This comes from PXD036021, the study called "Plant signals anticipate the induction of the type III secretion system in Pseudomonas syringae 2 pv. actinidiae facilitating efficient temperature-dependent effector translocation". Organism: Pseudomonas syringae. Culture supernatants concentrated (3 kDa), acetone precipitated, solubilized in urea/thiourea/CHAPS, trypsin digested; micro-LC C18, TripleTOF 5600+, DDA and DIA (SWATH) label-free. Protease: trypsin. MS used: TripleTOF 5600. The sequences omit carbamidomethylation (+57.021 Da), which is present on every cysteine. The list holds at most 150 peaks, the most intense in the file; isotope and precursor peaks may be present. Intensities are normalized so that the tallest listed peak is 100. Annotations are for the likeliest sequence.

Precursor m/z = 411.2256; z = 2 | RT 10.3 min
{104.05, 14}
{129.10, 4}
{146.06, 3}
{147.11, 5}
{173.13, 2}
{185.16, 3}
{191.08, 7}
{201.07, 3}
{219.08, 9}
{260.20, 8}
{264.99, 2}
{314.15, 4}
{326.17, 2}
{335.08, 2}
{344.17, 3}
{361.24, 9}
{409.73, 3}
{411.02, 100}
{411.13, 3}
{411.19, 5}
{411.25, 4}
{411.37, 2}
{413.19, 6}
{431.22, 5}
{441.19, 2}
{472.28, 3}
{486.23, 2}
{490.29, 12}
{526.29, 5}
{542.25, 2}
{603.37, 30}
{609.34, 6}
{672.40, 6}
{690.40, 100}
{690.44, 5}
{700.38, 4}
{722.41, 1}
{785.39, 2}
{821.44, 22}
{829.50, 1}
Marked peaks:
- 104.05: M immonium
- 147.11: y1
- 191.08: a2
- 201.07: b2-H2O
- 219.08: b2
- 260.20: y2
- 314.15: b3-H2O
- 361.24: y3
- 472.28: y4-H2O
- 490.29: y4
- 603.37: y5
- 672.40: y6-H2O
- 690.40: y6
- 821.44: prec
Candidates:
  MSLETLK	very strong
PTMs: none | Elemental formula: C35H64N8O12S | Theoretical neutral mass: 820.4364 Da | Bond coverage: 6 of 6 | Protein match: DUF3757 domain-containing protein (YA0595_18875, A0AAW4E3I9) | Position in protein: 105-111 | Protein's organism: Pseudomonas syringae | Residues whose order the peaks leave open: none